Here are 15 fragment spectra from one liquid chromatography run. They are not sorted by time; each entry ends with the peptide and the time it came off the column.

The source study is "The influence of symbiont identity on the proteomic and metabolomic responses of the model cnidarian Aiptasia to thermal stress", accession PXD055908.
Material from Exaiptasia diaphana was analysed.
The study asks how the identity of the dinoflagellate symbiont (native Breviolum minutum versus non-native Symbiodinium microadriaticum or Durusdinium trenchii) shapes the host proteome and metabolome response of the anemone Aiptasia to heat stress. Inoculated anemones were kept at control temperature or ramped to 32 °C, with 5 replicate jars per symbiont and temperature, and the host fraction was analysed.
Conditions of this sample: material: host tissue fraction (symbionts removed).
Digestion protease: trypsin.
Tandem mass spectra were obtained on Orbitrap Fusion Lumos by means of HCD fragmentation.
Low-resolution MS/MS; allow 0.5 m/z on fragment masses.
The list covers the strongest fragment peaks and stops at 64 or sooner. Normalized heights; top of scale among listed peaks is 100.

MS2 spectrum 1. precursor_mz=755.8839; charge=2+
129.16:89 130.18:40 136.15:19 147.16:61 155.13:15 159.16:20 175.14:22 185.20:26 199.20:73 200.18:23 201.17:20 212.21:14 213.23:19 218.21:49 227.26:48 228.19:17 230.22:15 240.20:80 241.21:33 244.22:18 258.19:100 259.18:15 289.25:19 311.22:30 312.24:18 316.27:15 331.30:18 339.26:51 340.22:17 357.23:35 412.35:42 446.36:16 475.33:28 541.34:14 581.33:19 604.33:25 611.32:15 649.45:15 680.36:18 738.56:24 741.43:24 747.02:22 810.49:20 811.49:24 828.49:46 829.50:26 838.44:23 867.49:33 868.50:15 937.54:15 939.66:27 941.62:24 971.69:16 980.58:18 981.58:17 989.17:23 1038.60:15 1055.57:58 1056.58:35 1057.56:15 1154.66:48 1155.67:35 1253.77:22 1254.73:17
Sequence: EQVVNLSHEWAAK
Confidence: 99%
Not ruled out: none in contention
Peaks accounted for: 258.19 = b2, 129.16 = y1-H2O, 240.20 = b2-H2O, 147.16 = y1, 1055.57 = y9, 339.26 = b3-H2O, 218.21 = y2, 1154.66 = y10, 828.49 = y7, 1056.58 = y9 iso1, 357.23 = b3, 1155.67 = y10 iso1, 475.33 = y4, 829.50 = y7 iso1, 604.33 = y5, 941.62 = y8, 741.43 = y6, 747.02 = precursor-H2O++, 1253.77 = y11, 810.49 = y7-H2O, 159.16 = imm W, 289.25 = y3, 1254.73 = y11 iso1, 1038.60 = y9-NH3, 230.22 = a2
Retention time: 34.1 min

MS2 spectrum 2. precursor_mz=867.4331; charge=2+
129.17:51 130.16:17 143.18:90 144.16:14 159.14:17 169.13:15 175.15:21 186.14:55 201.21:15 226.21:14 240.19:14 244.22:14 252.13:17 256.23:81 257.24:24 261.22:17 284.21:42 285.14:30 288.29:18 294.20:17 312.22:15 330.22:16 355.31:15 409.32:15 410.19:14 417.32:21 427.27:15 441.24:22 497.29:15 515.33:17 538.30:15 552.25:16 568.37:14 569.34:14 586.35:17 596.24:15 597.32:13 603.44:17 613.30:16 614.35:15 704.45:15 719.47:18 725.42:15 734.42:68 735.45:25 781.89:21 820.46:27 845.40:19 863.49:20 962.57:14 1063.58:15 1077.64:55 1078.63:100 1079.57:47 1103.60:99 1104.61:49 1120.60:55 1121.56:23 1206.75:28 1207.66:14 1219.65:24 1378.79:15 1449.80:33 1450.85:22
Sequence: GQVTEVGTVEPVEDFK
Confidence: 99%
Not ruled out: none in contention
Peaks accounted for: 1103.60 = y10-NH3, 734.42 = y6, 186.14 = b2, 1120.60 = y10, 129.17 = y1-H2O, 1104.61 = y10-NH3 iso1, 1449.80 = y13, 735.45 = y6 iso1, 1219.65 = y11, 1121.56 = y10 iso1, 1450.85 = y13 iso1, 863.49 = y7, 845.40 = y7-H2O, 515.33 = b5, 294.20 = y2, 586.35 = a6, 614.35 = b6, 169.13 = b2-NH3, 409.32 = y3, 1063.58 = y9, 538.30 = y4, 725.42 = y13++, 497.29 = b5-H2O, 962.57 = y8
Retention time: 45.5 min

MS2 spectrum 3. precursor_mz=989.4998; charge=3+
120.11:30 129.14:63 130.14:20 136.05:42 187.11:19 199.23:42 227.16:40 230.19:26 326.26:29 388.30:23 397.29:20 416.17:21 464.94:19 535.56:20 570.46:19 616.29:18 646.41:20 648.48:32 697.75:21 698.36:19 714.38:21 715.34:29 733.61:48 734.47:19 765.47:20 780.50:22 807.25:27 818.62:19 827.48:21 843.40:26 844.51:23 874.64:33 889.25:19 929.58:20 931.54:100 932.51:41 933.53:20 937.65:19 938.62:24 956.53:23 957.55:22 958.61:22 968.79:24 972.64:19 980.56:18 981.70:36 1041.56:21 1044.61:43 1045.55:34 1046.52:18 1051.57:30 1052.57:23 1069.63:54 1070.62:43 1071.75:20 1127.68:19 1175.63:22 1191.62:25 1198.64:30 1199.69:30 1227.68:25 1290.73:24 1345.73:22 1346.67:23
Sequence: ILKGEYDHLPEVAFYM(+15.99)IGDIEEAVAK
Confidence: 99%
Not ruled out: none in contention
Peaks accounted for: 931.54 = y9, 129.14 = y1-H2O, 1069.63 = b9, 733.61 = b13++, 1044.61 = y10, 1070.62 = b9 iso1, 136.05 = imm Y, 199.23 = a2, 932.51 = y9 iso1, 227.16 = b2, 1045.55 = y10 iso1, 874.64 = y8, 648.48 = b11++, 1051.57 = b9-H2O, 120.11 = imm F, 807.25 = b14++, 1191.62 = y11, 938.62 = b8-H2O, 388.30 = y4, 956.53 = b8, 827.48 = y15-H2O++, 535.56 = b9++, 646.41 = y6
Retention time: 67.9 min

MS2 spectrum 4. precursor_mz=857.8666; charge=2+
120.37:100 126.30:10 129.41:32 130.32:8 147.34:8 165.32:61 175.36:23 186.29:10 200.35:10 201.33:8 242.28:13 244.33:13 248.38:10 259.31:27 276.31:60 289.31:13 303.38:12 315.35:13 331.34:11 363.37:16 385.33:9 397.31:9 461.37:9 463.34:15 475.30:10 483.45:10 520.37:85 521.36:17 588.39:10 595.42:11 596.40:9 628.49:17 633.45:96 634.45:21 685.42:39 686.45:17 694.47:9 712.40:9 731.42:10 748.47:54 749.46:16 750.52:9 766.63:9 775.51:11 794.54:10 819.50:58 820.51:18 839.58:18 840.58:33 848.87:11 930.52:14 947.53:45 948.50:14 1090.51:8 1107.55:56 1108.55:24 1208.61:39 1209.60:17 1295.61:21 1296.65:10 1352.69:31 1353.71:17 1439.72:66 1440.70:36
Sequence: FQSGSTC(+57.02)QADIGC(+57.02)QR
Confidence: 99%
Not ruled out: none in contention
Peaks accounted for: 633.45 = y5, 520.37 = y4, 1439.72 = y13, 276.31 = b2, 819.50 = y7, 1107.55 = y9, 748.47 = y6, 947.53 = y8, 1208.61 = y10, 1440.70 = y13 iso1, 1352.69 = y12, 259.31 = b2-NH3, 1108.55 = y9 iso1, 175.36 = y1, 634.45 = y5 iso1, 1295.61 = y11, 820.51 = y7 iso1, 1209.60 = y10 iso1, 1353.71 = y12 iso1, 521.36 = y4 iso1, 363.37 = b3, 749.46 = y6 iso1, 463.34 = y3, 930.52 = y8-NH3, 948.50 = y8 iso1, 303.38 = y2, 848.87 = precursor-H2O++, 1296.65 = y11 iso1, 248.38 = a2, 731.42 = y6-NH3, 1090.51 = y9-NH3
Retention time: 22.0 min

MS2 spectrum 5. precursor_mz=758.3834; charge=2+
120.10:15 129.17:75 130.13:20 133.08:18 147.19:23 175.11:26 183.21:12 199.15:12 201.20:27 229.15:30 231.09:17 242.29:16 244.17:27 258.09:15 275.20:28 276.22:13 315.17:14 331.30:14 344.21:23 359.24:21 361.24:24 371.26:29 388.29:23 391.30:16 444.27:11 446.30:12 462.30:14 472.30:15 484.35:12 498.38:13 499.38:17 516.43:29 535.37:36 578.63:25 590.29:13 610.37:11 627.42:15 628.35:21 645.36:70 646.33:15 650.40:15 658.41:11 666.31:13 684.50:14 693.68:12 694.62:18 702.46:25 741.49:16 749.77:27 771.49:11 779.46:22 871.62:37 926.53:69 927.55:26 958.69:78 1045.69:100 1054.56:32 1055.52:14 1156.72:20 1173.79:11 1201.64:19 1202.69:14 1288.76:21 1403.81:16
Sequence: KGEFKFEDFVNR
Confidence: 99%
Not ruled out: none in contention
Peaks accounted for: 926.53 = y7, 535.37 = y4, 1054.56 = y8, 371.26 = y3-NH3, 927.55 = y7 iso1, 175.11 = y1, 388.29 = y3, 779.46 = y6, 1201.64 = y9, 694.62 = y11++, 650.40 = y5, 120.10 = imm F, 1202.69 = y9 iso1, 1055.52 = y8 iso1, 315.17 = b3, 462.30 = b4, 590.29 = b5, 444.27 = b4-H2O
Retention time: 39.1 min

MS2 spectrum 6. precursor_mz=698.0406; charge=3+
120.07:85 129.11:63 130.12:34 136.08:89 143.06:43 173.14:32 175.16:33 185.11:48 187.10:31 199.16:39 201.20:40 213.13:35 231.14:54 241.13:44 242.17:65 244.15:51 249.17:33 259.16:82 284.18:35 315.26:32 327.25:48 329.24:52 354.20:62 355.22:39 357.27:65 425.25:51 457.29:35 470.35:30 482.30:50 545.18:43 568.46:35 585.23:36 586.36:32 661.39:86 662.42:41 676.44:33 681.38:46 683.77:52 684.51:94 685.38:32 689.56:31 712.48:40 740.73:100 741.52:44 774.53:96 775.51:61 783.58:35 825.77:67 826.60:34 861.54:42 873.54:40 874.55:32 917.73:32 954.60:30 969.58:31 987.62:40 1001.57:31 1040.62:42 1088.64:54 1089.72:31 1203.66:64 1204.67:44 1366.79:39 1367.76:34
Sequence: EELAGIIYDTNVLGFKGPR
Confidence: 99%
Not ruled out: none in contention
Peaks accounted for: 740.73 = y13++, 774.53 = y7, 136.08 = imm Y, 661.39 = y6, 120.07 = imm F, 259.16 = b2, 825.77 = y15++, 1203.66 = y11, 354.20 = b3-H2O, 775.51 = y7 iso1, 231.14 = a2, 1088.64 = y10, 329.24 = y3, 683.77 = y12++, 425.25 = b4-H2O, 482.30 = b5-H2O, 241.13 = b2-H2O, 1204.67 = y11 iso1, 545.18 = y10++, 662.42 = y6 iso1, 873.54 = y8, 987.62 = y9, 1366.79 = y12, 457.29 = y4, 1367.76 = y12 iso1, 175.16 = y1, 917.73 = y17++, 1089.72 = y10 iso1
Retention time: 64.2 min

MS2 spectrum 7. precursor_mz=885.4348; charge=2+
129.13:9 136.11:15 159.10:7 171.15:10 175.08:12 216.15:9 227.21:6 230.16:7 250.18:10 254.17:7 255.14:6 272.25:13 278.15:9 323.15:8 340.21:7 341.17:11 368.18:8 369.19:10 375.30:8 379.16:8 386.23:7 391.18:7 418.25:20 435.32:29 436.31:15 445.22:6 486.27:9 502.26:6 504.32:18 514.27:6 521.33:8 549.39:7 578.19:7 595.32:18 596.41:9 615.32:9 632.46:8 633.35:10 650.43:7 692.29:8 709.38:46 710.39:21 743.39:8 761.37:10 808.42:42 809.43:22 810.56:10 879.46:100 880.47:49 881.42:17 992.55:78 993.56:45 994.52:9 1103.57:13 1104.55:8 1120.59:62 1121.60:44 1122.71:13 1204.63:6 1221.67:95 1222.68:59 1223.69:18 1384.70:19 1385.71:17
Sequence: LGTNYTQLAVNC(+57.02)PYR
Confidence: 99%
Not ruled out: none in contention
Peaks accounted for: 879.46 = y7, 1221.67 = y10, 992.55 = y8, 1120.59 = y9, 1222.68 = y10 iso1, 880.47 = y7 iso1, 709.38 = y5, 993.56 = y8 iso1, 1121.60 = y9 iso1, 808.42 = y6, 435.32 = y3, 809.43 = y6 iso1, 710.39 = y5 iso1, 418.25 = y3-NH3, 1384.70 = y11, 595.32 = y4, 1385.71 = y11 iso1, 136.11 = imm Y, 1103.57 = y9-NH3, 272.25 = b3, 175.08 = y1, 369.19 = b4-NH3, 761.37 = b7-NH3, 171.15 = b2, 633.35 = b6-NH3, 596.41 = y4 iso1, 1104.55 = y9-NH3 iso1, 692.29 = y5-NH3, 368.18 = b4-H2O, 632.46 = b6-H2O, 521.33 = a5, 254.17 = b3-H2O, 549.39 = b5, 650.43 = b6, 386.23 = b4, 578.19 = y4-NH3, 1204.63 = y10-NH3
Retention time: 45.2 min

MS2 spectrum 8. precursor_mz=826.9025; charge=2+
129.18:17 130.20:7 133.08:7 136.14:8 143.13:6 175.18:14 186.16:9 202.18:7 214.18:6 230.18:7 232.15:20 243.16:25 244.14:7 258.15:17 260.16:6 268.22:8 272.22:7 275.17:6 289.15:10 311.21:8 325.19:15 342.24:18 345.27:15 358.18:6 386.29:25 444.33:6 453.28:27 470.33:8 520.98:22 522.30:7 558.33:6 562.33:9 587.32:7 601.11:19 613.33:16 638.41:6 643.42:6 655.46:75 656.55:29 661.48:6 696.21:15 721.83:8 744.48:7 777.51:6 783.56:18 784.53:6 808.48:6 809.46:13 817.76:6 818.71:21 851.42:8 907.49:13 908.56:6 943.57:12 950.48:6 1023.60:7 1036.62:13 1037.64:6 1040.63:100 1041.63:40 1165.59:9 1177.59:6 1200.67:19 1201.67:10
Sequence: (-17.03)-QVGGQC(+57.02)PC(+57.02)KPNVIGR
Confidence: 99%
Not ruled out: none in contention
Peaks accounted for: 1040.63 = y9, 655.46 = y6, 1041.63 = y9 iso1, 656.55 = y6 iso1, 453.28 = b5, 520.98 = y9++, 232.15 = y2, 1200.67 = y10, 601.11 = y10++, 783.56 = y7, 613.33 = b6, 325.19 = b4, 345.27 = y3, 175.18 = y1, 943.57 = y8, 1201.67 = y10 iso1, 721.83 = y13++, 268.22 = b3, 1023.60 = y9-NH3, 214.18 = y2-H2O, 444.33 = y4, 558.33 = y5, 638.41 = y6-NH3, 784.53 = y7 iso1
Retention time: 30.3 min

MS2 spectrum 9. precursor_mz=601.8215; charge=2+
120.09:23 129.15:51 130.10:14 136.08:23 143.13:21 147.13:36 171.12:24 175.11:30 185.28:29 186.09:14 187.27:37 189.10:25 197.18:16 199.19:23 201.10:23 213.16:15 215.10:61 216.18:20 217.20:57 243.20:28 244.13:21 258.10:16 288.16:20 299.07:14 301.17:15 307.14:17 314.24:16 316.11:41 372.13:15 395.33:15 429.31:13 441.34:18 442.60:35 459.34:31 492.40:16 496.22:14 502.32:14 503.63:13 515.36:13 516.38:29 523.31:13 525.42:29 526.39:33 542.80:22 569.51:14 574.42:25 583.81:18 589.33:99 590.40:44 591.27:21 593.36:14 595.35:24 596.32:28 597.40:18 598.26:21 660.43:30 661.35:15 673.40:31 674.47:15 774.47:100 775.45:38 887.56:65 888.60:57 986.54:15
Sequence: TDVITVDNGIR
Confidence: 99%
Not ruled out: none in contention
Peaks accounted for: 774.47 = y7, 887.56 = y8, 217.20 = b2, 316.11 = b3, 775.45 = y7 iso1, 673.40 = y6, 459.34 = y4, 175.11 = y1, 574.42 = y5, 189.10 = a2, 199.19 = b2-H2O, 288.16 = y2 or a3, 441.34 = y4-H2O, 674.47 = y6 iso1, 986.54 = y9, 502.32 = a5, 429.31 = b4
Retention time: 34.3 min

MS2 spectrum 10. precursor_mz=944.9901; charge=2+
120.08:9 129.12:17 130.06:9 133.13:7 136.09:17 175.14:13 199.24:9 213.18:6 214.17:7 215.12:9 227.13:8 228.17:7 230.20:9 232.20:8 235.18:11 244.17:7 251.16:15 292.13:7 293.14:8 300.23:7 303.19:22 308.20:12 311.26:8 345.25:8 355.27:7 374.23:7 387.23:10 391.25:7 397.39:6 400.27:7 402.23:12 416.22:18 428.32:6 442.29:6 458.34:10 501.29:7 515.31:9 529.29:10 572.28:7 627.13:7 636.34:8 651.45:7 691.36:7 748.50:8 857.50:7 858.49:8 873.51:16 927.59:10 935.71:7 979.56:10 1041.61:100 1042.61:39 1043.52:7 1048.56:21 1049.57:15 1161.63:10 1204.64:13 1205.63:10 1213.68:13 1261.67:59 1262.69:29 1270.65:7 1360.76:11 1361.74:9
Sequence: LIC(+57.02)AAVGYPAPSITWNR
Confidence: 99%
Not ruled out: none in contention
Peaks accounted for: 1041.61 = y9, 1261.67 = y11, 1042.61 = y9 iso1, 1262.69 = y11 iso1, 136.09 = imm Y, 873.51 = y7, 175.14 = y1, 1204.64 = y10, 1360.76 = y12, 458.34 = b4, 927.59 = b9-H2O or y8-NH3, 1205.63 = y10 iso1, 529.29 = b5, 387.23 = b3, 199.24 = a2, 1361.74 = y12 iso1, 227.13 = b2, 501.29 = a5
Retention time: 60.6 min

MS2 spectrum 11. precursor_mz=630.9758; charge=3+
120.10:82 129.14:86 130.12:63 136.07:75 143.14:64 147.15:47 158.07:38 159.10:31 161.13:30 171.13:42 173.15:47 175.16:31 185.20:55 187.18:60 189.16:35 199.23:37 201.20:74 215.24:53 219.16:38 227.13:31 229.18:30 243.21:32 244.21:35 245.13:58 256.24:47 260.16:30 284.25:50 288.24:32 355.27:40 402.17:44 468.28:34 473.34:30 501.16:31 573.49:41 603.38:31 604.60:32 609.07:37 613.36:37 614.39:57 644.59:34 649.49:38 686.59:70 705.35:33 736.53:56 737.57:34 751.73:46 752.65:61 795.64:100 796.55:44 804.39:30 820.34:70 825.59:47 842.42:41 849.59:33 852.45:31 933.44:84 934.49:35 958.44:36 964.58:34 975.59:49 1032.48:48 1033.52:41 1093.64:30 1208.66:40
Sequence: STISMYDEDLSGKLGFK
Confidence: 99%
Not ruled out: none in contention
Peaks accounted for: 795.64 = y14++, 129.14 = y1-H2O, 120.10 = imm F, 136.07 = imm Y, 686.59 = y12++, 736.53 = y7, 147.15 = y1, 751.73 = y13++, 1208.66 = y11, 649.49 = y6, 189.16 = b2, 737.57 = y7 iso1, 964.58 = y9, 849.59 = y8, 161.13 = a2, 1093.64 = y10
Retention time: 56.0 min

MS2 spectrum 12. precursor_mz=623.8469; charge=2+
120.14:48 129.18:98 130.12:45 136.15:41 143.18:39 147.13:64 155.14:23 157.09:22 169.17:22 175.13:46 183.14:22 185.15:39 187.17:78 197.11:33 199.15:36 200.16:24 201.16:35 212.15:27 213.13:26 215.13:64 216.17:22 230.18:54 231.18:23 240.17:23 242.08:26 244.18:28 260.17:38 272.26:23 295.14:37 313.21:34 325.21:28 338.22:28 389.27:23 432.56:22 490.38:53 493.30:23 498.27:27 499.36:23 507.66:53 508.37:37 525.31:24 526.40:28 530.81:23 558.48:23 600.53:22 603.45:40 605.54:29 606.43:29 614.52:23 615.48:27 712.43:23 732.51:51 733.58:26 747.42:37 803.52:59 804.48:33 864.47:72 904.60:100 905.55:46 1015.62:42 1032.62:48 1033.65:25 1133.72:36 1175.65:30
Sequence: ITQTAELTELK
Confidence: 99%
Not ruled out: none in contention
Peaks accounted for: 904.60 = y8, 129.18 = y1-H2O, 187.17 = a2, 147.13 = y1, 215.13 = b2, 803.52 = y7, 490.38 = y4, 732.51 = y6, 1032.62 = y9, 905.55 = y8 iso1, 603.45 = y5, 260.17 = y2, 1133.72 = y10, 197.11 = b2-H2O, 804.48 = y7 iso1, 325.21 = b3-H2O, 498.27 = b5-NH3, 733.58 = y6 iso1, 1033.65 = y9 iso1, 558.48 = y10-H2O++, 389.27 = y3
Retention time: 33.3 min

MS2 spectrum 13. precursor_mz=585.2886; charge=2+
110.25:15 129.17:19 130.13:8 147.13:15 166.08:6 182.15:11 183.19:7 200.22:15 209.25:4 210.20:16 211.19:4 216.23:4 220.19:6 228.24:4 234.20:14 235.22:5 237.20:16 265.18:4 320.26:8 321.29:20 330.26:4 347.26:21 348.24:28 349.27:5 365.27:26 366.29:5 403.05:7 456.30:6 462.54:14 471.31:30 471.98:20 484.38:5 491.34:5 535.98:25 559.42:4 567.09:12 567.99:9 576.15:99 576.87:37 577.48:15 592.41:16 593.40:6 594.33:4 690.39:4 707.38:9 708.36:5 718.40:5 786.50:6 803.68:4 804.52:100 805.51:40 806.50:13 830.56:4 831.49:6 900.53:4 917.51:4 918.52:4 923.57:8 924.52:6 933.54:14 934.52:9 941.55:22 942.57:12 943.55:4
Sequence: VHDQNPNAFK
Confidence: 99%
Not ruled out: none in contention
Peaks accounted for: 576.15 = precursor-H2O++, 348.24 = y3-NH3, 365.27 = y3, 535.98 = y9++, 347.26 = y3-H2O, 129.17 = y1-H2O, 237.20 = b2, 147.13 = y1, 110.25 = imm H, 933.54 = y8, 934.52 = y8 iso1, 220.19 = b2-NH3, 366.29 = y3 iso1, 690.39 = y6, 559.42 = y5-NH3, 594.33 = b5, 209.25 = a2
Retention time: 12.3 min

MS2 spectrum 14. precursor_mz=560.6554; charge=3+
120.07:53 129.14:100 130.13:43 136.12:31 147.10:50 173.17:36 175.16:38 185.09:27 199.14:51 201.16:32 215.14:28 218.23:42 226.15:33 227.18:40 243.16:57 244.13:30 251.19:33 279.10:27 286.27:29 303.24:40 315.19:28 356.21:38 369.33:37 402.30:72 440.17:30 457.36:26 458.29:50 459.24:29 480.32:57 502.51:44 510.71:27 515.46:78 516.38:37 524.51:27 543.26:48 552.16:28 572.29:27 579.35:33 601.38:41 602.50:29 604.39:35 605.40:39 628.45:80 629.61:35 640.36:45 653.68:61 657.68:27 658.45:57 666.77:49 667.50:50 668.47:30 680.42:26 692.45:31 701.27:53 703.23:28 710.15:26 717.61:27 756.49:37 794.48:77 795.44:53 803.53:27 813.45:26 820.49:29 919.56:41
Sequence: KNQQPVTKSPAVVQR
Confidence: 99%
Not ruled out: none in contention
Peaks accounted for: 402.30 = y3, 243.16 = b2, 480.32 = y13+++, 543.26 = y10++, 640.36 = b12++, 303.24 = y2, 175.16 = y1, 756.49 = y7, 286.27 = y2-NH3, 215.14 = a2, 572.29 = y5, 680.42 = b13-H2O++
Retention time: 39.0 min

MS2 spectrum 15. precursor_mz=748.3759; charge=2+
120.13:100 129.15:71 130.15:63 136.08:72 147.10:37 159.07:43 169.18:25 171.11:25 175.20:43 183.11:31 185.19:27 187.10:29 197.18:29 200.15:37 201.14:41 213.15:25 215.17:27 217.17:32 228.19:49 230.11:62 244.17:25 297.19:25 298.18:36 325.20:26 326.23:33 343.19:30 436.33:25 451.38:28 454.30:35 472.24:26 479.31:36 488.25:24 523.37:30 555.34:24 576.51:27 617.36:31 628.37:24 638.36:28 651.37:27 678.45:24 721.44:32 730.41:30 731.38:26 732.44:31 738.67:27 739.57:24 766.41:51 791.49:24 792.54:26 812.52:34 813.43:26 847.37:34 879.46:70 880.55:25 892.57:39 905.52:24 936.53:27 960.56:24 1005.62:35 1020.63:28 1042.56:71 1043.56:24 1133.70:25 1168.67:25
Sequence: (-17.03)-QITQYLQDFASAK
Confidence: 99%
Not ruled out: none in contention
Peaks accounted for: 120.13 = imm F, 136.08 = imm Y, 1042.56 = y9, 129.15 = y1-H2O, 879.46 = y8, 766.41 = y7, 147.10 = y1, 200.15 = y2-H2O, 298.18 = a3, 454.30 = b4, 326.23 = b3, 617.36 = b5, 523.37 = y5, 730.41 = b6, 197.18 = a2, 638.36 = y6, 880.55 = y8 iso1, 436.33 = b4-H2O, 1043.56 = y9 iso1
Retention time: 76.5 min